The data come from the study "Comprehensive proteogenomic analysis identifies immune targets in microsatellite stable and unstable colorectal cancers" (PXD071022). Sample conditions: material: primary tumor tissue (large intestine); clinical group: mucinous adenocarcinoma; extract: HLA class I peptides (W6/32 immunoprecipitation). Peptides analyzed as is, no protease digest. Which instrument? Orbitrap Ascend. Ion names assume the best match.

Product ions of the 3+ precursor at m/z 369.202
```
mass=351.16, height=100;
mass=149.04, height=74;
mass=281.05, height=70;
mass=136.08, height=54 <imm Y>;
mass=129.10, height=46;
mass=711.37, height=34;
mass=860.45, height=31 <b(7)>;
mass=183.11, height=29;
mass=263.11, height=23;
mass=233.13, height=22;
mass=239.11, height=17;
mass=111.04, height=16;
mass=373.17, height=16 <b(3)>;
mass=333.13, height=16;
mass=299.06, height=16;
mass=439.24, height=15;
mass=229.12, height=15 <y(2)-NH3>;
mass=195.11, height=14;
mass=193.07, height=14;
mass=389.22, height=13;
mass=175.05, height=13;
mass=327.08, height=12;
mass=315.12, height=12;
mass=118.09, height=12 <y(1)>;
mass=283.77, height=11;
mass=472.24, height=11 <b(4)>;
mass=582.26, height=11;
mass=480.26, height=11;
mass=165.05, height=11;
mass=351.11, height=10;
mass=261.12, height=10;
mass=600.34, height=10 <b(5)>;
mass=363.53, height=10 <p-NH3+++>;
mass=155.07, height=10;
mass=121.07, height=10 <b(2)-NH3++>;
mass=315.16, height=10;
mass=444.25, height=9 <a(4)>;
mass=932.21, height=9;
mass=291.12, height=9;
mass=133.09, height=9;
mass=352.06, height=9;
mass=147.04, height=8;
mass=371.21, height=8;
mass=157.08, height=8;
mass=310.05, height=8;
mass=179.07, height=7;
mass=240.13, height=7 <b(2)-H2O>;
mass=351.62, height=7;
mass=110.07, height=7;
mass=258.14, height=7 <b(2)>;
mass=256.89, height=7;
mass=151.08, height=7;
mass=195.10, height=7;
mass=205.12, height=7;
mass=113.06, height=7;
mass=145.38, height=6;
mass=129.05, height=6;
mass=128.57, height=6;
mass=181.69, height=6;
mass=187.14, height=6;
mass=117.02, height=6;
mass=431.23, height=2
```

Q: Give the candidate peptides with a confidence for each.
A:
* KEDVKPYQV - 0.99

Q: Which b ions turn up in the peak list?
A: b2, b3, b4, b5 and b7.